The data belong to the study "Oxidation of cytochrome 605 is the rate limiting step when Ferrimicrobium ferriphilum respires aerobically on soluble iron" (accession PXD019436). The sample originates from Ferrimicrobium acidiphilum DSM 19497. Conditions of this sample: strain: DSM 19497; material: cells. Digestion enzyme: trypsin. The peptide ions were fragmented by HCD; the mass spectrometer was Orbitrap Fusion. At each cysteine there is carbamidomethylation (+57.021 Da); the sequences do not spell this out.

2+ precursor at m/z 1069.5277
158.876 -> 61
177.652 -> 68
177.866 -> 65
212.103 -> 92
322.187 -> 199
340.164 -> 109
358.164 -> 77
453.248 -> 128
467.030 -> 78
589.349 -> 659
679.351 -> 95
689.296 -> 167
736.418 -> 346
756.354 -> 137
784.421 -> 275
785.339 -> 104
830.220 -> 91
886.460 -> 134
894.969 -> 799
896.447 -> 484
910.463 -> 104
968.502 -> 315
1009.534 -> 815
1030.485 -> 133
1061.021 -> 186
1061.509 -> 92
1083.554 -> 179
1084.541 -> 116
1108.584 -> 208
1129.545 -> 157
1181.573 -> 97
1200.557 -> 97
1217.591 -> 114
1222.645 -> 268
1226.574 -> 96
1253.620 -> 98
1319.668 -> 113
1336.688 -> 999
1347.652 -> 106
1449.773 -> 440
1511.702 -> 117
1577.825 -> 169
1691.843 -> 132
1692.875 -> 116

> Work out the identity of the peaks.
322.187 [y2], 589.349 [y5], 736.418 [y6], 896.447 [y7], 1009.534 [y8], 1222.645 [y10], 1336.688 [y11], 1449.773 [y12], 1577.825 [y13], 894.969 [y15²⁺], 968.502 [y16²⁺], 689.296 [b6], 1319.668 [y11-NH3], 886.460 [y15-NH3²⁺], 1061.021 [precursor-NH3²⁺], 212.103 [PN internal], 340.164 [PNQ internal], 453.248 [PNQI internal]

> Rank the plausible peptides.
SDFPNQINNVLCFPGIFR, probability 99%